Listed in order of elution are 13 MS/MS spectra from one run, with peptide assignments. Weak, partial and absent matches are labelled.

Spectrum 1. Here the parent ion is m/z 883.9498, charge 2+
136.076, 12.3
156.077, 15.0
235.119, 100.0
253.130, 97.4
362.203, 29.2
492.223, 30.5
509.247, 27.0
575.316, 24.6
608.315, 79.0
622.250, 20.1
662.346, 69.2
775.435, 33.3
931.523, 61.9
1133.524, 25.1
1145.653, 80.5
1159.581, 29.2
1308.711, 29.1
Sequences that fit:
1) TDGGQYTLK(fo)LSNVGGTK [0.40]
Measured neutral mass: 1765.885 Da
Annotation:
  362.203 y4+
  575.316 y6+
  662.346 y7+
  775.435 y8+
  931.523 y9+
  1145.653 y11+
  1308.711 y12+
  622.250 b6+
  136.076 imm. Y

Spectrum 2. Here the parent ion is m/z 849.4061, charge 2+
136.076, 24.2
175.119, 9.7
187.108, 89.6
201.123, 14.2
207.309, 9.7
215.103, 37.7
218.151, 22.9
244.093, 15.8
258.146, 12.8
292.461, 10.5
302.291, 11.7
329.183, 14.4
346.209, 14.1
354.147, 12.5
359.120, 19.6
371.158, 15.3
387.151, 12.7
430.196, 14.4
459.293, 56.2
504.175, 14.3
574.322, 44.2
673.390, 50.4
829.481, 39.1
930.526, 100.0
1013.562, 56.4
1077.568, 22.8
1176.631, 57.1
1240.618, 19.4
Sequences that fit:
1) DVDGAYM(ox)TK(fo)VDLQAK [0.90]
Intensity explained: 86% | Protein: Keratin, type II cytoskeletal 1 (KRT1, P04264) | Measured neutral mass: 1696.798 Da
Annotation:
  218.151 y2+
  346.209 y3+
  459.293 y4+
  574.322 y5+
  673.390 y6+
  829.481 y7+
  930.526 y8+
  1077.568 y9+
  1240.618 y10+
  215.103 b2+
  387.151 b4+
  201.123 y2-NH3+
  329.183 y3-NH3+
  1013.562 y9-CH4SO+
  1176.631 y10-CH4SO+
  187.108 a2+
  244.093 int. DGA
  258.146 int. TK(fo)
  136.076 imm. Y

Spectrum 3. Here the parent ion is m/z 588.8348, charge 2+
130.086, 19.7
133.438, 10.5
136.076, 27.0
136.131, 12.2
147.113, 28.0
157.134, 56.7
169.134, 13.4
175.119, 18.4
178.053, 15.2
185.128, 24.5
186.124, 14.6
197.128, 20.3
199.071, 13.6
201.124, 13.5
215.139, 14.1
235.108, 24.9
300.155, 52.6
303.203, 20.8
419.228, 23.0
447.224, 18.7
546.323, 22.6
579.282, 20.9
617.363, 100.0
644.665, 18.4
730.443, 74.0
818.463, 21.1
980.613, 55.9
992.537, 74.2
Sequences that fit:
1) ALDFIASK(fo)GVK [0.90]
Intensity explained: 62% | Measured neutral mass: 1175.655 Da
Annotation:
  147.113 y1+
  303.203 y3+
  546.323 y5+
  617.363 y6+
  730.443 y7+
  992.537 y9+
  185.128 b2+
  300.155 b3+
  447.224 b4+
  130.086 y1-NH3+
  157.134 a2+
  419.228 a4+

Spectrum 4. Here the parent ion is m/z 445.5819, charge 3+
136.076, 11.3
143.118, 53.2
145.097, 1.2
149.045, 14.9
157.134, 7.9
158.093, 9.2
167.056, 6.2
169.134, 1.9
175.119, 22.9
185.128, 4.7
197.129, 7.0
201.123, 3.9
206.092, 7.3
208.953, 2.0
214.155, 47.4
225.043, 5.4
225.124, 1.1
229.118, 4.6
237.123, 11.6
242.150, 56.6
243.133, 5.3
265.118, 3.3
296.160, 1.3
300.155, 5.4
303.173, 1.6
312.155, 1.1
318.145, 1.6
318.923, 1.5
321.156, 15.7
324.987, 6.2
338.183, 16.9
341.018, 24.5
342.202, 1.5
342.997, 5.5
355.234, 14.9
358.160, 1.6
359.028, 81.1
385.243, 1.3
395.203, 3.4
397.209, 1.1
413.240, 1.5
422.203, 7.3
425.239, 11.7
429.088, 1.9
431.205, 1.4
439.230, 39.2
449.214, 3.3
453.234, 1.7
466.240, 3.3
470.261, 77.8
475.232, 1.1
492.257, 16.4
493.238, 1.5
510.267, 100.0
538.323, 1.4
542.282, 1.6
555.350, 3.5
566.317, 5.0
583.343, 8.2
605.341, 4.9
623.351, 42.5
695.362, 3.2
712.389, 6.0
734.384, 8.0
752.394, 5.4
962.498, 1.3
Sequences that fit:
1) (cam)-LALDIEIATYR [0.35]
2) (cam)-LALDLEIATYR [0.35]
Measured neutral mass: 1333.724 Da
Annotation for the first candidate:
  175.119 y1+
  338.183 y2+
  439.230 y3+
  510.267 y4+
  623.351 y5+
  752.394 y6+
  242.150 b2+
  355.234 b3+
  470.261 b4+
  583.343 b5+
  712.389 b6+
  158.093 y1-NH3+
  321.156 y2-NH3+
  422.203 y3-NH3+
  492.257 y4-H2O+
  493.238 y4-NH3+
  605.341 y5-H2O+
  303.173 y5-H2O++
  734.384 y6-H2O+
  962.498 y8-H2O+
  143.118 a1+
  214.155 a2+
  555.350 a5+
  157.134 int. AL-CO
  185.128 int. AL
  201.123 int. LD-CO
  225.124 int. IE-H2O
  229.118 int. LD
  237.123 int. TY-CO
  243.133 int. IE
  265.118 int. TY
  300.155 int. ALD
  342.202 int. LDI
  358.160 int. DIE
  413.240 int. ALDI
  136.076 imm. Y

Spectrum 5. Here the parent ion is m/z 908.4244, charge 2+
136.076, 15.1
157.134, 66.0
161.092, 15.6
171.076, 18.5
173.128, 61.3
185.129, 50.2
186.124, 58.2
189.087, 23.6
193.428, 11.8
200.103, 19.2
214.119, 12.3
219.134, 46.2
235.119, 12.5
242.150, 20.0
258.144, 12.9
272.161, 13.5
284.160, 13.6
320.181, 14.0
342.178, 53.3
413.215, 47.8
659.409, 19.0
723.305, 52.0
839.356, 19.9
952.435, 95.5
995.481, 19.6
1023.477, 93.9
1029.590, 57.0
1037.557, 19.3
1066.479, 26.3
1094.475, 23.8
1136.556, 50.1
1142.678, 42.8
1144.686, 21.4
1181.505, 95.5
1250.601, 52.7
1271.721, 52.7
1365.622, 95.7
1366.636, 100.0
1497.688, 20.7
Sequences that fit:
1) AISEELDH(cam)ALNDMTSI [0.50]
2) AISE(cam)ELDHALNDMTSI [0.10]
3) AISEE(cam)LDHALNDMTSI [0.10]
4) AISEELD(cam)HALNDMTSI [0.05]
Measured neutral mass: 1814.834 Da
Annotation for the first candidate:
  219.134 y2+
  320.181 y3+
  185.129 b2+
  272.161 b3+
  952.435 b8+
  1023.477 b9+
  1136.556 b10+
  1250.601 b11+
  1365.622 b12+
  157.134 a2+
  995.481 a9+
  1366.636 b12+ M+1

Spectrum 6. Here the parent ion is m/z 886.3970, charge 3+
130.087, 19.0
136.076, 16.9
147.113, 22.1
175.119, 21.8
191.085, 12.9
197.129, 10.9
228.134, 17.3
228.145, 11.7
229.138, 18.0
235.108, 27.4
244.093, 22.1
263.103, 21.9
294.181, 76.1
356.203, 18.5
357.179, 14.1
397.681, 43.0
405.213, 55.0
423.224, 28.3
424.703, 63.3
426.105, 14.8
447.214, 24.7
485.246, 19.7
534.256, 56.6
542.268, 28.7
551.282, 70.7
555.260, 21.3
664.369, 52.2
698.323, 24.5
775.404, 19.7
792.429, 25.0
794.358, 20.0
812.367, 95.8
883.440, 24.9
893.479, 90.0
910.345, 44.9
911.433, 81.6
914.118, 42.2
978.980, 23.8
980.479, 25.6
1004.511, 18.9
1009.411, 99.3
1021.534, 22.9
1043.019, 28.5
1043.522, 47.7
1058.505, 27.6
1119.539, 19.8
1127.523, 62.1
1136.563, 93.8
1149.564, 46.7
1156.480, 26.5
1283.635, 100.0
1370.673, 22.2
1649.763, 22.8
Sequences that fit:
1) RAGAEGS(ph)SNVFSMFDQTQIQEFK [0.75]
2) RAGAEGSS(ph)NVFSMFDQTQIQEFK [0.20]
Protein: Myosin regulatory light chain 11 (Myl11, P97457) | Measured neutral mass: 2656.169 Da
Annotation for the first candidate:
  147.113 y1+
  294.181 y2+
  423.224 y3+
  551.282 y4+
  664.369 y5+
  792.429 y6+
  893.479 y7+
  1021.534 y8+
  1136.563 y9+
  1283.635 y10+
  228.145 b2+
  356.203 b4+
  485.246 b5+
  542.268 b6+
  910.345 b9+
  1009.411 b10+
  1156.480 b11+
  130.087 y1-NH3+
  405.213 y3-H2O+
  534.256 y4-NH3+
  775.404 y6-NH3+
  1004.511 y8-NH3+
  1119.539 y9-NH3+
  698.323 b8-H3PO4+
  812.367 b9-H3PO4+
  911.433 b10-H3PO4+
  1058.505 b11-H3PO4+
  235.108 int. FS
  244.093 int. DQ
  263.103 int. FD
  426.105 int. GS(ph)SN

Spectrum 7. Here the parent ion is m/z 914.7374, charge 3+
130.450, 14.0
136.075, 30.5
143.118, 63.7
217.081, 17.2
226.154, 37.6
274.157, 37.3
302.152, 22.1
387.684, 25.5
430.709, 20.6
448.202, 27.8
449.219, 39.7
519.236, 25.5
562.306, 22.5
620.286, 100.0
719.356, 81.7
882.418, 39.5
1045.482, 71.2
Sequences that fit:
1) (cam)-IMFINNC(cam)SLTDDSEYYVTAGDEK [0.40]
Measured neutral mass: 2741.190 Da
Annotation:
  448.202 y4+
  519.236 y5+
  620.286 y6+
  719.356 y7+
  882.418 y8+
  1045.482 y9+
  302.152 b2+
  449.219 b3+
  562.306 b4+
  143.118 a1+
  274.157 a2+
  217.081 int. TD
  136.075 imm. Y

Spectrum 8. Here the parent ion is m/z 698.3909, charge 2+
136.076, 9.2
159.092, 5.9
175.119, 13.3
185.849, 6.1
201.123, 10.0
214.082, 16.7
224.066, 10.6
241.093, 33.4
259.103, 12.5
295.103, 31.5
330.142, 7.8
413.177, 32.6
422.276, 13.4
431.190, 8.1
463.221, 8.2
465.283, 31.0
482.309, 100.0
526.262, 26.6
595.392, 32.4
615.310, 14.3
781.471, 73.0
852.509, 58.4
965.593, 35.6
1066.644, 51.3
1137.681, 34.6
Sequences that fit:
1) (cam)-NSATLAWLPPLR [0.75]
Measured neutral mass: 1394.767 Da
Annotation:
  175.119 y1+
  482.309 y4+
  595.392 y5+
  781.471 y6+
  852.509 y7+
  965.593 y8+
  1066.644 y9+
  1137.681 y10+
  259.103 b2+
  330.142 b3+
  431.190 b4+
  615.310 b6+
  465.283 y4-NH3+
  241.093 b2-H2O+
  413.177 b4-H2O+
  526.262 b5-H2O+
  159.092 imm. W

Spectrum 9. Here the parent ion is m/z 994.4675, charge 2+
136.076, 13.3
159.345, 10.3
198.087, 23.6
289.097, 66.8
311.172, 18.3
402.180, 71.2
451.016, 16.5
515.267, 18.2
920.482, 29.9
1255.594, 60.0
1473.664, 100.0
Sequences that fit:
1) (cam)-AC(cam)LISMGYDLGEVEFAR [0.40]
Measured neutral mass: 1986.920 Da
Annotation:
  920.482 y8+
  1255.594 y11+
  1473.664 y13+
  289.097 b2+
  402.180 b3+
  515.267 b4+
  136.076 imm. Y

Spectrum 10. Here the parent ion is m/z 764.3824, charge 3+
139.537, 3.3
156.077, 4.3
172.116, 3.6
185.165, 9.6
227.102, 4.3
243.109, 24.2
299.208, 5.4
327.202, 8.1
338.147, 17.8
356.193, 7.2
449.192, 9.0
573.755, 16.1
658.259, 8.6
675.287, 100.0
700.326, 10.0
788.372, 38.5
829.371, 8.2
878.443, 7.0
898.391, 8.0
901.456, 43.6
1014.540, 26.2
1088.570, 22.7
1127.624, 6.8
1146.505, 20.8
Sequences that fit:
1) (cam)-ANIENTESFTLLIIPEC(cam)NR [0.70]
Measured neutral mass: 2290.125 Da
Annotation:
  449.192 y3+
  675.287 y5+
  338.147 y5++
  788.372 y6+
  901.456 y7+
  1014.540 y8+
  1127.624 y9+
  243.109 b2+
  356.193 b3+
  700.326 b6+
  829.371 b7+
  658.259 y5-NH3+
  898.391 b8-H2O+
  1146.505 b10-H2O+
  227.102 int. PE

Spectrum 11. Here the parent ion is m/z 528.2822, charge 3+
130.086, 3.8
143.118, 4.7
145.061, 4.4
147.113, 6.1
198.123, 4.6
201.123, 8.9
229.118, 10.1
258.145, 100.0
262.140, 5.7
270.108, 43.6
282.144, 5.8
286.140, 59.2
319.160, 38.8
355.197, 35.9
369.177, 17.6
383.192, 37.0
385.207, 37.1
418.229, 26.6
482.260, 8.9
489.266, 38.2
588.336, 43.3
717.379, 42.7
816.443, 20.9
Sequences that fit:
1) (cam)-DIVPGDIVEVAVGDK [0.70]
Measured neutral mass: 1581.825 Da
Annotation:
  147.113 y1+
  262.140 y2+
  319.160 y3+
  418.229 y4+
  489.266 y5+
  588.336 y6+
  717.379 y7+
  816.443 y8+
  286.140 b2+
  385.207 b3+
  482.260 b4+
  130.086 y1-NH3+
  145.061 a1+
  258.145 a2+
  201.123 int. DI-CO
  229.118 int. DI
  270.108 int. PGD
  369.177 int. VPGD
  383.192 int. PGDI

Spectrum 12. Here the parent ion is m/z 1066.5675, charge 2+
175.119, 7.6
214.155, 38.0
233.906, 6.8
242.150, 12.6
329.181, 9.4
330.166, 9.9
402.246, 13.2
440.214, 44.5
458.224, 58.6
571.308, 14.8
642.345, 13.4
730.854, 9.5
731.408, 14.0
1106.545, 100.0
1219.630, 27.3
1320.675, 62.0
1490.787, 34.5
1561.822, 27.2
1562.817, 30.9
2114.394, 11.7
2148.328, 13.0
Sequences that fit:
1) (cam)-ALSEIAGITLPYDTLDQVR [0.75]
Measured neutral mass: 2131.120 Da
Annotation:
  175.119 y1+
  402.246 y3+
  731.408 y6+
  1106.545 y9+
  1219.630 y10+
  1320.675 y11+
  1490.787 y13+
  1561.822 y14+
  242.150 b2+
  329.181 b3+
  458.224 b4+
  571.308 b5+
  642.345 b6+
  440.214 b4-H2O+
  214.155 a2+
  330.166 int. LSE
  1562.817 y14+ M+1

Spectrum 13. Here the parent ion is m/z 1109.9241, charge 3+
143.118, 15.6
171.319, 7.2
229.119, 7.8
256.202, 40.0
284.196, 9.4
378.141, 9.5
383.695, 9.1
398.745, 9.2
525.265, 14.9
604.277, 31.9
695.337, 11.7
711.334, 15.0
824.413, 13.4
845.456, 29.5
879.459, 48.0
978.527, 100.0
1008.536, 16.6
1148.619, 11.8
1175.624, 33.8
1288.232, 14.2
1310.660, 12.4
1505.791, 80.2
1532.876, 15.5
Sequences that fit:
1) (cam)-LILSEHEVPPFFDLKPVSVDLALGESGSFK [0.35]
Measured neutral mass: 3326.750 Da
Annotation:
  525.265 y5+
  711.334 y7+
  824.413 y8+
  1008.536 y10+
  1505.791 y15+
  1175.624 y22++
  284.196 b2+
  879.459 b7+
  978.527 b8+
  143.118 a1+
  256.202 a2+
  229.119 int. EV
  604.277 int. PPFFD

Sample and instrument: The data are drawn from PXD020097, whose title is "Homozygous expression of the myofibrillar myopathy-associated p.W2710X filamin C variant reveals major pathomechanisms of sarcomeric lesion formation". The sample material stems from Mus musculus. The study examines homozygous knock-in mice carrying the myofibrillar myopathy-associated filamin C p.W2711X truncation to uncover mechanisms of sarcomeric lesion formation. Type I and type II fibers were laser-microdissected from soleus muscle of homozygous and wild-type mice and compared by label-free spectral-counting proteomics. Sample details: material: soleus muscle fiber sarcoplasm, laser-microdissected; extract: tryptic digest. The sample was digested using trypsin. Instrument for these spectra: Q Exactive.